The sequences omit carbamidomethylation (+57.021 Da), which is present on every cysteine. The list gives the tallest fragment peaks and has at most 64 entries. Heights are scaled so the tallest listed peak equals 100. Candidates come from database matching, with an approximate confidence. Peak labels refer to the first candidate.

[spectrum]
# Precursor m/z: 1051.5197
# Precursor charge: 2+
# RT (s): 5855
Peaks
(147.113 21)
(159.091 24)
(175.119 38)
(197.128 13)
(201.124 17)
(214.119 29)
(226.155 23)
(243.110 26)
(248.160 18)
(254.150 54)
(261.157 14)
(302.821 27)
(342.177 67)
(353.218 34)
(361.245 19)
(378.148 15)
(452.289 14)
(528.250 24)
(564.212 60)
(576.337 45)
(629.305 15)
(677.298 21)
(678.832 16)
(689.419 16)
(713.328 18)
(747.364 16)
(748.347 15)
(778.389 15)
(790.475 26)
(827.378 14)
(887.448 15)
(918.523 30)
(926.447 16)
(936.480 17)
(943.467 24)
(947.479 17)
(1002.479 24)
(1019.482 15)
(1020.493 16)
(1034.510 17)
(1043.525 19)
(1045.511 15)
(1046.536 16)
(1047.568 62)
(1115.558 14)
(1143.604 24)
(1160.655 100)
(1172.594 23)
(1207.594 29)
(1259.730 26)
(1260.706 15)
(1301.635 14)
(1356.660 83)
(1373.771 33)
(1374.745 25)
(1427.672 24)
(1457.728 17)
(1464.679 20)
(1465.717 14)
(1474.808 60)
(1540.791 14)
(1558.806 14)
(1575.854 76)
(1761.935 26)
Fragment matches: b2 = 254.15 | b3 = 353.22 | y11 = 1207.59 | immonium W = 159.09 | a2 = 226.16 | y1 = 147.11 | y13 = 1464.68 | y10-CH4SO = 1046.54 | y7 = 778.39 | b4 = 452.29 | y3 = 261.16
Proposed peptide: (+26.02)-QVVVEGQEPANFWM(+15.99)ALGGK
Reliability: very weak, 35%

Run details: Material from Mus musculus was analysed. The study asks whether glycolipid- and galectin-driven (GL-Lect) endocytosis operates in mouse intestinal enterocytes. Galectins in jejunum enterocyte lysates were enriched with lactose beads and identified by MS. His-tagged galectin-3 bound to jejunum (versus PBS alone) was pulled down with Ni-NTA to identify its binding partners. The sample: strain: C57BL/6; material: jejunum enterocytes. The peptides result from digestion with trypsin. Acquired with HCD fragmentation.